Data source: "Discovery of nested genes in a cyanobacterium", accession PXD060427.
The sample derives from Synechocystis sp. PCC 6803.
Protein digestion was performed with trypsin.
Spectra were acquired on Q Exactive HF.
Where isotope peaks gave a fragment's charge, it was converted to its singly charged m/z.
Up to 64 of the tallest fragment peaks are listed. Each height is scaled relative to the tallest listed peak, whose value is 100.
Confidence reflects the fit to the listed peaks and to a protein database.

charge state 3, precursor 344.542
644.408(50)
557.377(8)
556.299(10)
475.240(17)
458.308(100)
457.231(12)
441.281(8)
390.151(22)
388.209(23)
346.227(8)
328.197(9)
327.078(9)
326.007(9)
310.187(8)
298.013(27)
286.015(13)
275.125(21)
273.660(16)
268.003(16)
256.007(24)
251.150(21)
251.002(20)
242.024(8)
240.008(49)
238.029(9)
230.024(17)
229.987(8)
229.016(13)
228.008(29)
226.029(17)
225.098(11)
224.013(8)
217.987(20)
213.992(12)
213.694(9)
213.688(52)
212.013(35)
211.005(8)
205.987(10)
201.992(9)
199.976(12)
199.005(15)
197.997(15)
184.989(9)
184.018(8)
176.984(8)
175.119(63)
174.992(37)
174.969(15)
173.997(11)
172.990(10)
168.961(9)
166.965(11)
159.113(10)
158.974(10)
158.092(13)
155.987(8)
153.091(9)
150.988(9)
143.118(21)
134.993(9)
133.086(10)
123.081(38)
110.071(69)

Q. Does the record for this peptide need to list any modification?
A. No reportable modification.

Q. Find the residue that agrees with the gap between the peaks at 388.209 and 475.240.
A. The step is 87.031; serine (S) has residue mass 87.032 and matches it.

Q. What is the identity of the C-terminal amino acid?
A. Arginine, R.

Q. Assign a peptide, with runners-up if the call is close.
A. IHHSVLGIR
Posterior probability: 99%

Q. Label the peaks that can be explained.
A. 458.308: y4+, 110.071: imm H, 175.119: y1+, 644.408: y6+, 388.209: b3+, 251.150: b2+, 475.240: b4+, 158.092: y1-NH3+, 457.231: b4-H2O+, 556.299: b5-H2O+, 328.197: y3-NH3+, 557.377: y5+, 441.281: y4-NH3+